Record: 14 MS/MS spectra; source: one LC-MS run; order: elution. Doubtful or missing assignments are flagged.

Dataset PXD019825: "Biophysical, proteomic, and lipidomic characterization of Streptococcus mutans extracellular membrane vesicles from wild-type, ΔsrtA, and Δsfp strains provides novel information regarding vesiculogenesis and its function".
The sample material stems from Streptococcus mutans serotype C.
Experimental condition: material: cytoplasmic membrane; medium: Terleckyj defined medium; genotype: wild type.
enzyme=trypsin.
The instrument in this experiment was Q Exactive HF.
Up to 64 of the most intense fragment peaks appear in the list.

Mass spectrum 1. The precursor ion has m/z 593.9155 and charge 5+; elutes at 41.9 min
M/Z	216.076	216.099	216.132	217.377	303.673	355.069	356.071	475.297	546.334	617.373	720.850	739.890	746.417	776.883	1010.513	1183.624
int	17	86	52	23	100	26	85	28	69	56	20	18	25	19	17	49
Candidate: TVIGYGAPTKGGTNAVHGAPLGAEEAAATRK [60%]; anything else [40%]
Peak identities:
- internal GGT, 216.099
- y5+, 546.334
- y6+, 617.373
- y4+, 475.297
- y7+, 746.417
- y15++, 739.890

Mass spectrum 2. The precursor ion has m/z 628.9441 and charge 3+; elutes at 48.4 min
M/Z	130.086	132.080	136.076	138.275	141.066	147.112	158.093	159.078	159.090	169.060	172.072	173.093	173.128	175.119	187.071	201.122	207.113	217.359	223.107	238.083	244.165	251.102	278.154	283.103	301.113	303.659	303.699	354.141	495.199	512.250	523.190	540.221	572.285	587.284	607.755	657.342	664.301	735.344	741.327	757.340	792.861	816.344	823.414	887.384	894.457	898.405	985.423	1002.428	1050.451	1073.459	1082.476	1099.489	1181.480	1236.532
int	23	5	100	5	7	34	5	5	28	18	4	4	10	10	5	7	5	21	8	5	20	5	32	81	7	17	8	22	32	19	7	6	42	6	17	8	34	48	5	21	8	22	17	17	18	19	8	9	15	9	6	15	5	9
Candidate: EGNAWIDRSDNDAYMK [99%]
Peak identities:
- imm Y, 136.076
- b3-H2O+, 283.103
- y1+, 147.112
- y11++, 664.301
- y2+, 278.154
- imm W, 159.090
- y1-NH3+, 130.086
- b4-H2O+, 354.141
- y12++, 757.340
- y4+, 512.250
- b2-H2O+, 169.060
- y10++, 607.755
- y9+, 1099.489
- y13++, 792.861
- b3+, 301.113
- b5-H2O+, 540.221
- a2+, 159.078
- y6+, 741.327
- b2+, 187.071
- internal GN, 172.072

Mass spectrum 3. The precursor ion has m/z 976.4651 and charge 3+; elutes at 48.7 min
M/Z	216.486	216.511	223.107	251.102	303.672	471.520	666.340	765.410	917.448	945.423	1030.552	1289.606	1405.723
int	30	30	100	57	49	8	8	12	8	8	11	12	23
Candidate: SYVDSNDANKTVNNPDYHKVYDQIK [90%]
Peak identities:
- a2+, 223.107
- b2+, 251.102
- y11+, 1405.723
- y6+, 765.410
- y22++, 1289.606
- y8+, 1030.552
- y5+, 666.340
- y15++, 917.448

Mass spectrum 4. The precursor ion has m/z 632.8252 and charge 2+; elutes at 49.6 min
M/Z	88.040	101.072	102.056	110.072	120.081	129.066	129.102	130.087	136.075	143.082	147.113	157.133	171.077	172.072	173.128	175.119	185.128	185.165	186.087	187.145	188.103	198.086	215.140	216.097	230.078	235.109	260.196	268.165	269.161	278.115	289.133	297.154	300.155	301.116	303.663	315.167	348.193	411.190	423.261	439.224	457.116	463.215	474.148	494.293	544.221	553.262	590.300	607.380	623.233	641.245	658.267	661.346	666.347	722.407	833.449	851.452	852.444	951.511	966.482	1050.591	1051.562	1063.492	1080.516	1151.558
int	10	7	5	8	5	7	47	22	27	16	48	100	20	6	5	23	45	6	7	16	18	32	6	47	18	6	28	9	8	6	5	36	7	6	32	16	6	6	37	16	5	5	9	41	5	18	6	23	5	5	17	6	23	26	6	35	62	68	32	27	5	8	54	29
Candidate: LANDEDIAYIK [99%]
Peak identities:
- a2+, 157.133
- y9+, 1080.516
- y1+, 147.113
- y1-H2O+, 129.102
- b2+, 185.128
- y4+, 494.293
- y3+, 423.261
- y7+, 851.452
- y8+, 966.482
- y10+, 1151.558
- y2+, 260.196
- imm Y, 136.075
- y6+, 722.407
- y5+, 607.380
- y1-NH3+, 130.087
- internal ND, 230.078
- b6+, 658.267
- imm D, 88.040
- internal NDED, 474.148
- y9-NH3+, 1063.492
- internal AN, 186.087
- internal DIA, 300.155
- internal IAY, 348.193
- internal AY, 235.109
- internal AND, 301.116
- b6-NH3+, 641.245
- imm E, 102.056
- internal DIAY, 463.215

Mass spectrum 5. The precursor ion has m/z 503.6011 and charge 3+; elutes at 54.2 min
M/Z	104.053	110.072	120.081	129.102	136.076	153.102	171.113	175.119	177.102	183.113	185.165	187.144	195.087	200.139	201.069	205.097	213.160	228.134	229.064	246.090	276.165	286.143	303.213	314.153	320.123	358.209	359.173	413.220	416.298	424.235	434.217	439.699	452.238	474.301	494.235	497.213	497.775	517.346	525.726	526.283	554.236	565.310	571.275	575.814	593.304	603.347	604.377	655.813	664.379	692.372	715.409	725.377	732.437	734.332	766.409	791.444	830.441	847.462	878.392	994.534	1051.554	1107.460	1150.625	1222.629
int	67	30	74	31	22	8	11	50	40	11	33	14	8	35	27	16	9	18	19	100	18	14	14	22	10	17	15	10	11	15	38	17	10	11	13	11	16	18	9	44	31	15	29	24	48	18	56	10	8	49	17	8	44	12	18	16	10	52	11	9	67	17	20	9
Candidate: MNIVGFDQSTIKR [99%]
Peak identities:
- b2+, 246.090
- imm F, 120.081
- y9+, 1051.554
- imm M, 104.053
- y5+, 604.377
- y7+, 847.462
- y1+, 175.119
- y6+, 732.437
- y9++, 526.283
- internal GF-CO, 177.102
- y3-NH3++, 200.139
- internal IV-CO, 185.165
- y10++, 575.814
- y10+, 1150.625
- b2-NH3+, 229.064
- internal NI, 228.134
- y4+, 517.346
- y6-NH3++, 358.209
- y6-NH3+, 715.409
- internal GF, 205.097
- b3+, 359.173
- y7++, 424.235
- y2+, 303.213
- y3+, 416.298
- y7-NH3+, 830.441
- internal GFD, 320.123
- internal IV, 213.160
- y8+, 994.534
Probable co-eluting peptide: HGIEGVVVIGGDGSYHGAMR [z=4] - b2+ 195.087, y4+ 434.217, b5+ 494.235, y5+ 571.275, b6+ 593.304, b7+ 692.372, b8+ 791.444, y8+ 878.392, y11+ 1107.460

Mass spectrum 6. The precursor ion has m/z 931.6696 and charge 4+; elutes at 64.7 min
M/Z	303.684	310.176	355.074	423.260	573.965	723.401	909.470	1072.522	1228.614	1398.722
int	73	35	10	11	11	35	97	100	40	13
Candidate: TDNSYYNYDSGSQEKNKSEDGLGVYGEGSGVIYK [60%]; anything else [40%]
Peak identities:
- y10+, 1072.522
- y9+, 909.470
- y12+, 1228.614
- y7+, 723.401
- y2+, 310.176
- y14+, 1398.722
- y3+, 423.260

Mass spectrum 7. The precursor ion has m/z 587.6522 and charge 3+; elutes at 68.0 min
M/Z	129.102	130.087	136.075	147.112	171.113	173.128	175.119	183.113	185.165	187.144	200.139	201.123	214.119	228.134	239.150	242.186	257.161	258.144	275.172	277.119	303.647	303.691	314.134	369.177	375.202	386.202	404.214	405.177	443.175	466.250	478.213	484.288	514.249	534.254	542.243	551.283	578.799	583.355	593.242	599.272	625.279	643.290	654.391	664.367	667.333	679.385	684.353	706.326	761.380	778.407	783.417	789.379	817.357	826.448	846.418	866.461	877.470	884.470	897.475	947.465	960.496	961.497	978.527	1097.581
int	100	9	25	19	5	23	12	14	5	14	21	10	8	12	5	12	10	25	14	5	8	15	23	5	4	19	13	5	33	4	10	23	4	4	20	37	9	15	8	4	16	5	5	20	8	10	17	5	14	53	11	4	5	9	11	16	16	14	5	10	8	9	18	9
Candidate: LKPTDEVTVNLFEQK [99%]
Peak identities:
- y1-H2O+, 129.102
- y6+, 778.407
- y4+, 551.283
- internal PTDE, 443.175
- y2-NH3+, 258.144
- internal PTD, 314.134
- internal VT-CO, 173.128
- internal NL-CO, 200.139
- internal PTDEV, 542.243
- y5+, 664.367
- y1+, 147.112
- y3-H2O+, 386.202
- y8+, 978.527
- b6+, 684.353
- y7+, 877.470
- b8-H2O+, 866.461
- internal VT-H2O, 183.113
- b8+, 884.470
- y6-NH3+, 761.380
- y2+, 275.172
- y3+, 404.214
- internal NL, 228.134
- b2+, 242.186
- b7+, 783.417
- internal VT, 201.123
- y2-H2O+, 257.161
- b10+, 1097.581
- y1-NH3+, 130.087
- y8-NH3+, 961.497
- b6-NH3+, 667.333
- internal VN, 214.119
- internal FE, 277.119
- internal PTDEVT, 643.290
- internal FEQ, 405.177
- y4-NH3+, 534.254
- internal NLF, 375.202

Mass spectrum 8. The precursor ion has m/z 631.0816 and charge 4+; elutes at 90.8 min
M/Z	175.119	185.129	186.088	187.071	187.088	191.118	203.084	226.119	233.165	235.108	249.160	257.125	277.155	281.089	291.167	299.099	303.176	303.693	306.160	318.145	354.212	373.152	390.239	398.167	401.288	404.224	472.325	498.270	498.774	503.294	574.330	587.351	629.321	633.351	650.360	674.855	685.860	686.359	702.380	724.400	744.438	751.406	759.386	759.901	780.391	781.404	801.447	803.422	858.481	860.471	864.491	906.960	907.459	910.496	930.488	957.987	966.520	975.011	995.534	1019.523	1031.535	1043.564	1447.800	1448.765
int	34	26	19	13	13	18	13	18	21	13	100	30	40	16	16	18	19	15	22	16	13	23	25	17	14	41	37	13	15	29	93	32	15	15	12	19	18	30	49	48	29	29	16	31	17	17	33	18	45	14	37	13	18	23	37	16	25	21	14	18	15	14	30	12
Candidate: YLLAFTSFMPQKQSFVDKVGSK [90%]
Peak identities:
- a2+, 249.160
- y13++, 724.400
- b2+, 277.155
- y13+, 1447.800
- y9+, 966.520
- b3+, 390.239
- y16++ 13C, 907.459
- y14-NH3++, 781.404
- y3+, 291.167
- y6+, 633.351
- y16++, 906.960
- internal PQK, 354.212
Probable co-eluting peptide: GEWFLFDHNGIAVTGAR [z=3] - y1+ 175.119, b2+ 187.071, y3+ 303.176, b3+ 373.152, y4+ 404.224, y5+ 503.294, y6+ 574.330, y8+ 744.438, y9+ 858.481, y10+ 995.534

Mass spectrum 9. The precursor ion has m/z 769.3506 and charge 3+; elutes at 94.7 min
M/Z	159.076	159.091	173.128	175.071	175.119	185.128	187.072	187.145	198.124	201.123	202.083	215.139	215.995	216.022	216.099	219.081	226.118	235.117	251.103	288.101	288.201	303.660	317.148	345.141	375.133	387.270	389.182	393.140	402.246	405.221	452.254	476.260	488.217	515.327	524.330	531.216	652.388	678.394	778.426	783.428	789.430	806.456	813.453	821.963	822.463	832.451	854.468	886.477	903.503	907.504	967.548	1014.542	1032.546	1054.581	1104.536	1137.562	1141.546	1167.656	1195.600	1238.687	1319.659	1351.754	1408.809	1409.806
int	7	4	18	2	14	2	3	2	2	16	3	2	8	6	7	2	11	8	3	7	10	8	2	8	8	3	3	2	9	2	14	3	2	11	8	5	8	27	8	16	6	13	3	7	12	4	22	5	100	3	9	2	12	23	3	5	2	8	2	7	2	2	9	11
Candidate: SSMSIDFDNNYEPQYINIR [99%]
Peak identities:
- y7+, 903.503
- y5+, 678.394
- internal SI-CO, 173.128
- internal SI, 201.123
- y7++, 452.254
- y1+, 175.119
- y6+, 806.456
- y8+, 1032.546
- y4+, 515.327
- internal PQ, 226.118
- y2+, 288.201
- y3+, 402.246
- b4-H2O+, 375.133
- b3-H2O+, 288.101
- y6-NH3+, 789.430
- y7-NH3+, 886.477
- internal PQY, 389.182
- b2+, 175.071
- b5-H2O+, 488.217
- y8-H2O+, 1014.542
- internal SM, 219.081
- y9+, 1195.600
- b4+, 393.140
- internal PQ-CO, 198.124

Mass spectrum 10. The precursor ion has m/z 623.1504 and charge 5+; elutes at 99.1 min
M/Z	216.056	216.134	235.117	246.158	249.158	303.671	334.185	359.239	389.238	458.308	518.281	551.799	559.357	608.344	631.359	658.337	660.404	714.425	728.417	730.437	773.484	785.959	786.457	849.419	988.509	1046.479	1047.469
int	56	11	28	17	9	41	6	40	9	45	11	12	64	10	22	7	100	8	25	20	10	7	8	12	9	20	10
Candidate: SKVLTAQNIM[Oxidation]IKPLTTAVETDGPQVALTR [60%]; anything else [40%]
Peak identities:
- y5+, 559.357
- b7+, 728.417
- b10++, 551.799
- b2+, 216.134
- b11++, 608.344
Probable co-eluting peptide: SKPHVNIGTIGHVDHGKTTLTAAITTVLAR [z=5] - y2+ 246.158, y3+ 359.239, y4+ 458.308, y6+ 660.404, y7+ 773.484

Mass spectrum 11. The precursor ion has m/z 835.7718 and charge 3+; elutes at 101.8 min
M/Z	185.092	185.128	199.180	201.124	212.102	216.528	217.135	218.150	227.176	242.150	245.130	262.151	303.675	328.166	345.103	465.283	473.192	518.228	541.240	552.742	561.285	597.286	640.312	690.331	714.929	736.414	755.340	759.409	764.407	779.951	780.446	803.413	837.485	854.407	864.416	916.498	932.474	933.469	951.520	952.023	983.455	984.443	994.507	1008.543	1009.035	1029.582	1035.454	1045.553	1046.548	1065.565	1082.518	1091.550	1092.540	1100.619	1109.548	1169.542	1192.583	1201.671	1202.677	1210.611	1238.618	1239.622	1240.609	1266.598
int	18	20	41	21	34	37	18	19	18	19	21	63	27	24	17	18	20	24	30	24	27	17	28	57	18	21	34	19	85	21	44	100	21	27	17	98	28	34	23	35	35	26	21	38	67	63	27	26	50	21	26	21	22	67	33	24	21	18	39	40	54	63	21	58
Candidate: GLPNPHSSESAQSLALILEDDLAK [90%]
Peak identities:
- y7+, 803.413
- y8+, 916.498
- y10+, 1100.619
- y9+, 1029.582
- y6+, 690.331
- y5+, 561.285
- y2-NH3+, 201.124
- y2+, 218.150
Probable co-eluting peptide: LRPSYFPFTEPSVEVDVSC[Carbamidomethyl]FK [z=3] - y4+ 541.240, y5+ 640.312, y6+ 755.340, b6+ 764.407, y7+ 854.407, y8+ 983.455, y9+ 1082.518, y10+ 1169.542, b10+ 1238.618, y11+ 1266.598

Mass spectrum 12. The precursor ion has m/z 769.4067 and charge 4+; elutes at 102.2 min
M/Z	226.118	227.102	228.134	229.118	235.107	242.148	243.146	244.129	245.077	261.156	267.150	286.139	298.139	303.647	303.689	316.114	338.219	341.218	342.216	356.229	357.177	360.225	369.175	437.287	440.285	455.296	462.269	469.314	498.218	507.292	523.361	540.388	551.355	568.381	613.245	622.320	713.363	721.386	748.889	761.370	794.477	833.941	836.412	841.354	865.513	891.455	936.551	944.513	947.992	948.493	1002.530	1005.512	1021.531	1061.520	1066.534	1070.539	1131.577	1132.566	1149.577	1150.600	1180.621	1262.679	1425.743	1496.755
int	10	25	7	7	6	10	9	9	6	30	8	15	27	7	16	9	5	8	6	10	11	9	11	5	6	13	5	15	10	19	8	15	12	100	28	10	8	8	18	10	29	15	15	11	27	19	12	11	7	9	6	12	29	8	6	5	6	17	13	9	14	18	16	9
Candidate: KNILVPEAAEDLDGLAYLQGKDVDFVNK [99%]
Peak identities:
- b5+, 568.381
- y2+, 261.156
- y9+, 1021.531
- b7+, 794.477
- internal PEAAED, 613.245
- b8+, 865.513
- internal PEA, 298.139
- internal PE, 227.102
- y16++, 891.455
- y4+, 507.292
- y11+, 1262.679
- y13++, 748.889
- y10-NH3+, 1132.566
- y12+, 1425.743
- internal LDG, 286.139
- b4+, 469.314
- y15++, 833.941
- a5+, 540.388
- y7+, 836.412
- b11+, 1180.621
- y10+, 1149.577
- b5-NH3+, 551.355
- b9+, 936.551
- y18++, 1005.512
- internal DGLA, 357.177
- internal PEAA, 369.175
- internal LQ, 242.148
- internal PEAAE, 498.218
- b2-NH3+, 226.118
- y5+, 622.320
- b3+, 356.229
- y2-NH3+, 244.129
- y17++ 13C, 948.493
- b2+, 243.146
- y13+, 1496.755
- y3+, 360.225
- internal AED, 316.114
- internal NIL, 341.218
- y6+, 721.386
- y19-NH3++, 1061.520
- y12++, 713.363
- y17++, 947.992
- internal DL, 229.118
- internal NI, 228.134
- y3-H2O+, 342.216
- internal NILV, 440.285
- y10-H2O+, 1131.577
- internal ED, 245.077
- internal AY, 235.107
- b3-H2O+, 338.219

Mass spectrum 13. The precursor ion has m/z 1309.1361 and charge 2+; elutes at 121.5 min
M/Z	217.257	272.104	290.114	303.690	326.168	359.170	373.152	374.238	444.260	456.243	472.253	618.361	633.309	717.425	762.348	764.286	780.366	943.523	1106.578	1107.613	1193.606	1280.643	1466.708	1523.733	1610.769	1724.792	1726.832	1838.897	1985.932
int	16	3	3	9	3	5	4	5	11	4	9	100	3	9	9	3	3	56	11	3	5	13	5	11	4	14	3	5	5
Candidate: IETGMTFINSGWSSYPEVPFGGIK [90%]
Peak identities:
- y6+, 618.361
- y9+, 943.523
- y16+, 1724.792
- y12+, 1280.643
- y10+, 1106.578
- y14+, 1523.733
- y7+, 717.425
- internal PFGGI, 472.253
- b7-H2O+, 762.348
- internal PFGG, 359.170
- y4+, 374.238
- y11+, 1193.606
- y13+, 1466.708
- y15+, 1610.769
- b7+, 780.366
- b3-H2O+, 326.168
- internal TGM-H2O, 272.104
- internal TGM, 290.114

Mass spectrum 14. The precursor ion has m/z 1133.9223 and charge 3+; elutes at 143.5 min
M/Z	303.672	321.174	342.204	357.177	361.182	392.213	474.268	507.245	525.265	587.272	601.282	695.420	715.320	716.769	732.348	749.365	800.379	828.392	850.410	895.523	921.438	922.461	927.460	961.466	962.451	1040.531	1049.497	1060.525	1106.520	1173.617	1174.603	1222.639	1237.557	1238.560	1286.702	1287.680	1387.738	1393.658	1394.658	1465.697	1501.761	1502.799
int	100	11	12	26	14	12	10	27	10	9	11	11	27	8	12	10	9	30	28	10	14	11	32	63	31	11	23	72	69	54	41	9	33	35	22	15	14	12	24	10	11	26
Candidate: AGLDISVSNQAISNLQDTANTLIVTQEELADR [90%]
Peak identities:
- y9+, 1060.525
- y8+, 961.466
- y10+, 1173.617
- y6-NH3+, 715.320
- b4+, 357.177
- y11+, 1286.702
- y12+, 1387.738
- y3+, 361.182
- y6+, 732.348
- y13+, 1501.761
- y4+, 474.268
Probable co-eluting peptide: DLIEEDLVITVADKPVALAGVMGGAATEIDASSK [z=3] - y3+ 321.174, b3+ 342.204, y4+ 392.213, y7+ 749.365, y8+ 850.410, b8+ 927.460, y15+ 1393.658